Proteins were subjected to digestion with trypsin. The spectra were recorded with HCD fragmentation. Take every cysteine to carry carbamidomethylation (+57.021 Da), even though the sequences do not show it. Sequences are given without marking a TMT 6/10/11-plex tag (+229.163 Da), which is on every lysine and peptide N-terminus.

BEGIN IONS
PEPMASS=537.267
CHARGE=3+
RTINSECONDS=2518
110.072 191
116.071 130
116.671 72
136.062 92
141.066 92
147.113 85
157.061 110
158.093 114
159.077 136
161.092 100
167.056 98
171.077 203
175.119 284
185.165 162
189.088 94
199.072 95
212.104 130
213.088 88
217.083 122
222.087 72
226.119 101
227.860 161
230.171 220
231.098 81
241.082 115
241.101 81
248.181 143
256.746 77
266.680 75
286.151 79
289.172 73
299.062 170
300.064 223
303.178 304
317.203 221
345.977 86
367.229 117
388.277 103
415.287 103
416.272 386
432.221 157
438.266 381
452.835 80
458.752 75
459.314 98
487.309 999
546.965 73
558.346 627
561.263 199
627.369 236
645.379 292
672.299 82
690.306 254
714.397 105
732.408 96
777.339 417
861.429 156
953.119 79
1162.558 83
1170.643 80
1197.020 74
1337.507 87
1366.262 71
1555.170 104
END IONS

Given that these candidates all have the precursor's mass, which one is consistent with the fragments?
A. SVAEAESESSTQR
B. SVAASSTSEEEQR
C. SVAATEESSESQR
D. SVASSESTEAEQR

SVAASSTSEEEQR, candidate B.

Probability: 0.99
Assignments: internal AS-H2O at 141.066; y1-NH3 at 158.093; internal AS at 159.077; internal ST-CO at 161.092; internal ST-H2O at 171.077; y1 at 175.119; internal ST at 189.088; internal SE-H2O at 199.072; internal SE at 217.083; cleaved tag at 230.171; y2-NH3 at 286.151; y2 at 303.178; b1 at 317.203; a2 at 388.277; b2 at 416.272; y3 at 432.221; a3 at 459.314; b3 at 487.309; b4 at 558.346; y4 at 561.263; b5-H2O at 627.369; b5 at 645.379; y5-H2O at 672.299; y5 at 690.306; b6-H2O at 714.397; b6 at 732.408; y6 at 777.339